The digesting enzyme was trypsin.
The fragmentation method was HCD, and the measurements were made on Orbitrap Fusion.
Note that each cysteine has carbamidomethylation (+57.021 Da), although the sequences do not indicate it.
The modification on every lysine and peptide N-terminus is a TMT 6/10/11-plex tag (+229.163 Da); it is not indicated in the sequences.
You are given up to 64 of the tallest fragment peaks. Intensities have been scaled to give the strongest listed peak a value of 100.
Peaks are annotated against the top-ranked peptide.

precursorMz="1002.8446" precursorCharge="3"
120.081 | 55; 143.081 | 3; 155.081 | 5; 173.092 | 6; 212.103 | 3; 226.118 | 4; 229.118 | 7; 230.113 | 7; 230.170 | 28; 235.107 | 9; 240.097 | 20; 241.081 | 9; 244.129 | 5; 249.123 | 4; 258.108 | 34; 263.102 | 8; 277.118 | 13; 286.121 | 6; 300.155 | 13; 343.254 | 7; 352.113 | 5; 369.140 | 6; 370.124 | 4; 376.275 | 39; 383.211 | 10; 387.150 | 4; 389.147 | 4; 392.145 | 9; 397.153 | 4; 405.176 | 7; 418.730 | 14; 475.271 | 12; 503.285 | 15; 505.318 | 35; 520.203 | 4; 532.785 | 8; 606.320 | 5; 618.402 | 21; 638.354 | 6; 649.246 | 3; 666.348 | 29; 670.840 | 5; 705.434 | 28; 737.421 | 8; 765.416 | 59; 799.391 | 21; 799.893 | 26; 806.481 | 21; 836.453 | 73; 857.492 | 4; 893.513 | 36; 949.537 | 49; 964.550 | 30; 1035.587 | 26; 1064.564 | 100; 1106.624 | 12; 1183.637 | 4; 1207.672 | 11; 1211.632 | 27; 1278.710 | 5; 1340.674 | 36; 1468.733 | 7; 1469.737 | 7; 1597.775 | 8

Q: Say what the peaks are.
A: 376.275 is y1; 505.318 is y2; 618.402 is y3; 705.434 is y4; 806.481 is y5; 893.513 is y6; 964.550 is y7; 1035.587 is y8; 1106.624 is y9; 1207.672 is y10; 1278.710 is y11; 343.254 is b1; 503.285 is b2; 666.348 is b3; 765.416 is b4; 836.453 is b5; 949.537 is b6; 1064.564 is b7; 1211.632 is b8; 1340.674 is b9; 1468.733 is b10; 1597.775 is b11; 638.354 is a3; 737.421 is a4; 1183.637 is a8; 143.081 is int AA; 155.081 is int AT-18; 173.092 is int AT; 212.103 is int AAS-18; 226.118 is int ATA-18; 229.118 is int LD; 230.113 is int AAS; 235.107 is int DF-28; 240.097 is int EQ-18; 244.129 is int ATA; 249.123 is int FE-28; 258.108 is int EQ; 263.102 is int DF; 277.118 is int FE; 300.155 is int ALD; 369.140 is int EQE-18; 387.150 is int EQE; 389.147 is int QEM; 392.145 is int DFE; 405.176 is int FEQ; 520.203 is int DFEQ; 120.081 is imm F; 230.170 is whole tag; 1469.737 is b10 isotope

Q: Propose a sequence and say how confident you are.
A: LCYVALDFEQEMATAAASTSLEK (very high, 99%)

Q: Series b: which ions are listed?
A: b1, b2, b3, b4, b5, b6, b7, b8, b9, b10 and b11.

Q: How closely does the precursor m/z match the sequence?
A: A theoretical m/z of 1002.8450 puts the error at -0.4 ppm.

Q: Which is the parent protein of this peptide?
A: Actin-87E (Act87E, P10981), residues 217 to 239 (other genes whose proteins hold it: 5).